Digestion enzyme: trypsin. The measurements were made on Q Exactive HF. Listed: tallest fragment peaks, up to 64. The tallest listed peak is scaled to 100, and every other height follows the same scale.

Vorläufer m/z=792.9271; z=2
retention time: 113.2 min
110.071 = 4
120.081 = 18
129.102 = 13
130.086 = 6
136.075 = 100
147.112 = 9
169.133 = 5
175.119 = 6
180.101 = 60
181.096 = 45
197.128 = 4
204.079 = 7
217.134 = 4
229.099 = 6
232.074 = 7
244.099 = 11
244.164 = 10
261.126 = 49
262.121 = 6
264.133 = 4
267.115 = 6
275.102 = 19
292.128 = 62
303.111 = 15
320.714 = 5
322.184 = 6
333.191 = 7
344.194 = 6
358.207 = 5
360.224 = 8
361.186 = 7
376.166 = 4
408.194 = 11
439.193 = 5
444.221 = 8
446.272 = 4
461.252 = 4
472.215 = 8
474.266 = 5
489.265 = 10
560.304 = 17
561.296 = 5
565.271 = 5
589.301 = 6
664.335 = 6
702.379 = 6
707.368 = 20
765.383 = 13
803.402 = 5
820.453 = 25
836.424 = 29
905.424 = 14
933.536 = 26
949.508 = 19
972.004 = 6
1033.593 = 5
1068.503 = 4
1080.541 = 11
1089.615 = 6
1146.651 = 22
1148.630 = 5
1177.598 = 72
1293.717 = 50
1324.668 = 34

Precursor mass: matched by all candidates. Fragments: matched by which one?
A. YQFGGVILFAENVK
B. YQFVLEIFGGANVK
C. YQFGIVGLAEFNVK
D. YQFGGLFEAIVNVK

Candidate A: YQFGGVILFAENVK. Matched b and y ions per candidate: 13 for A, 6 for B, 11 for C and 7 for D.

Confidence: confident, 99%
Fragment matches:
147.112,y1
360.224,y3
489.265,y4
560.304,y5
707.368,y6
820.453,y7
933.536,y8
1089.615,y10
1146.651,y11
1293.717,y12
292.128,b2
439.193,b3
765.383,b7
129.102,y1-H2O
130.086,y1-NH3
702.379,y13-H2O++
275.102,b2-NH3
264.133,a2
361.186,FGGV internal
120.081,imm(F)
136.075,imm(Y)
Further peaks fit a co-eluting peptide: IM[Oxidation]FPMIATVNEFR (2+, m/z 792.90): y1 175.119, b2 261.126, y2 322.184, b3 408.194, y4 565.271, y5 664.335, y7 836.424, y8 949.508, y9 1080.541, y10 1177.598, y11 1324.668